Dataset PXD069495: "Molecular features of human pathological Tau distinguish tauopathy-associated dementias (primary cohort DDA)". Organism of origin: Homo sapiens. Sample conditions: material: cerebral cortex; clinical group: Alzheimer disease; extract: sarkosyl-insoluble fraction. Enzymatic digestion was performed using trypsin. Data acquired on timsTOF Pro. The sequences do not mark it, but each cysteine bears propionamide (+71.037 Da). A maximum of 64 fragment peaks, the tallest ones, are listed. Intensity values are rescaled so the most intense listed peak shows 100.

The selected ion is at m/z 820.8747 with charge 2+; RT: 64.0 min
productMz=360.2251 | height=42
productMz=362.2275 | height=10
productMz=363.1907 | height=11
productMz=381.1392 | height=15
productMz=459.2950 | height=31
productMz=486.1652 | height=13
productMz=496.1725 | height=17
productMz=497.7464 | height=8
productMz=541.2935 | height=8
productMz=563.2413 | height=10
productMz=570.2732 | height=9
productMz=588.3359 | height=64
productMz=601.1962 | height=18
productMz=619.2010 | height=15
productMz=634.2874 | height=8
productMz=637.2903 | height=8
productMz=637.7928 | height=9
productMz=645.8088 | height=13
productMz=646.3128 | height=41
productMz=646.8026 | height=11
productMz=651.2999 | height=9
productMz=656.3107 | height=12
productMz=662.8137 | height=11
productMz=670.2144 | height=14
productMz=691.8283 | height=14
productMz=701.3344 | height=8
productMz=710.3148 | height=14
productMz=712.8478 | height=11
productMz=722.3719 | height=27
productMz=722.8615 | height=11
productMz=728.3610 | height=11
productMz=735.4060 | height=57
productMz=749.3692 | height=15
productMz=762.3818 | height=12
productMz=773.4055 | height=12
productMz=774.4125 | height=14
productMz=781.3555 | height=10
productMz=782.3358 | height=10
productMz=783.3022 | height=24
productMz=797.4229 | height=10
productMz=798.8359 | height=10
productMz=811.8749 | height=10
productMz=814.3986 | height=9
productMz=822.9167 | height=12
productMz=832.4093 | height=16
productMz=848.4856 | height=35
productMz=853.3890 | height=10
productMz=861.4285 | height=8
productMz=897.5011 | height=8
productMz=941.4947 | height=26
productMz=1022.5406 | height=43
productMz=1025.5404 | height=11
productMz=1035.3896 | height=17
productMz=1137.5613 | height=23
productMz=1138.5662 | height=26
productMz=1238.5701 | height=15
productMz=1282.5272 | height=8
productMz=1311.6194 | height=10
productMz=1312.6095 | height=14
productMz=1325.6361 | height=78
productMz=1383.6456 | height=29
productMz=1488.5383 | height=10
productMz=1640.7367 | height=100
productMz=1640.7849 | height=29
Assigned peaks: {"y3 +VNK": 360.2251, "y4 +V": 459.2950, "y5 +E": 588.3359, "y6 +F": 735.4060, "y7 +L": 848.4856, "y8 +C": 1022.5406, "y9 +D": 1137.5613, "y10 +C": 1311.6194, "y10^2": 656.3107, "y11^2 +A": 691.8283, "b5": 619.2010, "b4-H2O": 486.1652, "b5-H2O": 601.1962, "b8-H2O": 1035.3896, "parent-H2O^2": 811.8749, "parent": 1640.7367, "y9 iso1": 1138.5662}
Possible sequences:
1. EEACDCLFEVVNK (confidence 99%)
PTMs: only the fixed ones
Cleavages seen: 9 of 12
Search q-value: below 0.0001
From protein: Exportin-T (XPOT, O43592)
Protein positions: 241-253
Taxon: Homo sapiens
Stretches of unproven order: V11-K13